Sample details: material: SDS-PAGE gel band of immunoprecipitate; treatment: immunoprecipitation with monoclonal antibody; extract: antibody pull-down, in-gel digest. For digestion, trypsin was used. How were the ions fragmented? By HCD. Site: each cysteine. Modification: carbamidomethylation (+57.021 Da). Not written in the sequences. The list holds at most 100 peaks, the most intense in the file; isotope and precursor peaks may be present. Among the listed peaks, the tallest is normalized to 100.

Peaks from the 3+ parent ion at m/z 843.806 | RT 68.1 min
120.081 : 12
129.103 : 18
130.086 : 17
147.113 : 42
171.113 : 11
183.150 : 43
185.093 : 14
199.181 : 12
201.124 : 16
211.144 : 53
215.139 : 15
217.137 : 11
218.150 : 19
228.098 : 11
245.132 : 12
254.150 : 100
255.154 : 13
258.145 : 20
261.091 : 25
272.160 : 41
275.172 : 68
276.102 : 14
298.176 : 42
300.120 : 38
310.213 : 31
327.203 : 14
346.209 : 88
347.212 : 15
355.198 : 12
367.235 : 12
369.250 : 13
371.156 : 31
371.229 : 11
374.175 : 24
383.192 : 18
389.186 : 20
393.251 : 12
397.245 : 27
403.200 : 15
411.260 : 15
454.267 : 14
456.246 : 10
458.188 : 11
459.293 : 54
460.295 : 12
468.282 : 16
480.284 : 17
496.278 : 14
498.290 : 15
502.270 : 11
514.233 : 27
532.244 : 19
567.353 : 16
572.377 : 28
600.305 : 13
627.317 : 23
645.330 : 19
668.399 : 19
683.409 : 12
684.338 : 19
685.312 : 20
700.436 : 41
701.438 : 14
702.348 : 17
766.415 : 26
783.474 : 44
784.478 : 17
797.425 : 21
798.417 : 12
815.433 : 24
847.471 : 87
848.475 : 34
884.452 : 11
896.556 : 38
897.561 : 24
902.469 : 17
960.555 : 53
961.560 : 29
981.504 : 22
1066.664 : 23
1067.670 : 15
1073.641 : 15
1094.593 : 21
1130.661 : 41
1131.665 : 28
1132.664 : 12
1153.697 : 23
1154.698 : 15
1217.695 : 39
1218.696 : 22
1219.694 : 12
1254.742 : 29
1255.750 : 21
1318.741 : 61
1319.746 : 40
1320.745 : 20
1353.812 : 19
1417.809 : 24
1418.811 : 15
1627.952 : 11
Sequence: GTLMELGISPIVTSGLIM[Oxidation]QLLAGAK
Confidence: high, 99%
PTMs: oxidation on M18; Formula: C112H197N27O34S2; Calculated mass: 2528.3958 Da; Backbone bonds with an ion: 21 of 24; Order not shown by the fragments: G1-L3, P10-I11
Explained peaks:
254.150 → b3-H2O
346.209 → y4
847.471 → y8
275.172 → y3
1318.741 → y13
459.293 → y5
960.555 → y9
211.144 → int. PI
783.474 → y8-CH4SO
183.150 → int. PI-CO
147.113 → y1
298.176 → int. ISP
700.436 → y7
1130.661 → y11
272.160 → b3
1319.746 → y13+i
1217.695 → y12
896.556 → y9-CH4SO
848.475 → y8+i
310.213 → int. PIV
1254.742 → y13-CH4SO
961.560 → y9+i
1131.665 → y11+i
572.377 → y6
397.245 → int. SPIV
514.233 → b5-H2O
261.091 → int. ME
1417.809 → y14
815.433 → b8
897.561 → y9-CH4SO+i
374.175 → int. LME
1153.697 → y12-CH4SO
627.317 → b6-H2O
1066.664 → y11-CH4SO
981.504 → b10-H2O
1218.696 → y12+i
1255.750 → y13-CH4SO+i
797.425 → b8-H2O
1094.593 → b11-H2O
389.186 → int. IM[Oxidation]Q
258.145 → y3-NH3
1320.745 → y13+2i
218.150 → y2
645.330 → b6
532.244 → b5
1353.812 → y14-CH4SO
684.338 → b7-H2O
129.103 → y1-H2O
130.086 → y1-NH3
784.478 → y8-CH4SO+i
702.348 → b7
902.469 → b9
201.124 → y2-NH3
1073.641 → y10
411.260 → int. ISPI
498.290 → int. PIVTS
1067.670 → y11-CH4SO+i
403.200 → b4
347.212 → y4+i
215.139 → int. TL
1154.698 → y12-CH4SO+i
1418.811 → y14+i
185.093 → int. SP
276.102 → int. M[Oxidation]Q
701.438 → y7+i
255.154 → b3-H2O+i
355.198 → int. GISP
245.132 → int. LM
460.295 → y5+i
1132.664 → y11+2i
1219.694 → y12+2i
683.409 → y7-NH3
502.270 → int. LIM[Oxidation]Q
171.113 → int. LG
371.229 → int. LGIS
217.137 → int. LM-CO
884.452 → b9-H2O
1627.952 → y16